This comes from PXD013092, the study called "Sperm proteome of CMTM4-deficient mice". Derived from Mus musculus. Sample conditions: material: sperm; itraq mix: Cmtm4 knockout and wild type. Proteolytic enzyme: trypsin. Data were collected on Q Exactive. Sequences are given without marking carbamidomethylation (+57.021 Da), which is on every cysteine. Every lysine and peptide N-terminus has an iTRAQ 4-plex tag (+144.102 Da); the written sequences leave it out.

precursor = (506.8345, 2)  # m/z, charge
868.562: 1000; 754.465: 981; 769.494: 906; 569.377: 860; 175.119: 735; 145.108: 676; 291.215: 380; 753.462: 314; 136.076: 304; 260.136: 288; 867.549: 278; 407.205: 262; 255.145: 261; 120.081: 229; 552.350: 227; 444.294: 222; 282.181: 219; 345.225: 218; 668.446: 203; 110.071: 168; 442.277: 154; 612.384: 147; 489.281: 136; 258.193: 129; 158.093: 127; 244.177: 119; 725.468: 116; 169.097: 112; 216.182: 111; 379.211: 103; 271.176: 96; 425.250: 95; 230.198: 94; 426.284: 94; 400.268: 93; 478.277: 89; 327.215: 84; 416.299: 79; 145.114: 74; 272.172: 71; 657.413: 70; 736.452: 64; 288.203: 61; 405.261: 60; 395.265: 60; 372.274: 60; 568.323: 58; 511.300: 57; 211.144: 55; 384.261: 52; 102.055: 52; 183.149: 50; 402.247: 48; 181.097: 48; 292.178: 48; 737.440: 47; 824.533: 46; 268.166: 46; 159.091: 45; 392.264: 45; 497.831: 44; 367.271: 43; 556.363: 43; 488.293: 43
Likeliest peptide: VTVPALLR (0.99)
Modified residues: only the fixed ones | Molecular formula: C44[13C]3H85N12[15N]O11 | Precursor mass error: -1.8 ppm | Explained intensity: 45% | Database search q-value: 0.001 | Order not fixed by the main ion series: P4-A5
Peak annotations: {"y1": 175.119, "y2": 288.203, "y5": 569.377, "y6": 668.446, "y7": 769.494, "b1": 244.177, "b2": 345.225, "b3": 444.294, "b5": 612.384, "b6": 725.468, "y1-17": 158.093, "y2-17": 271.176, "y3-17": 384.261, "y5-17": 552.350, "b2-18": 327.215, "b3-18": 426.284, "a1": 216.182, "a3": 416.299, "parent-18^2+": 497.831, "VPA internal": 268.166, "PAL internal": 282.181, "PALL internal": 395.265, "tag ion": 145.108}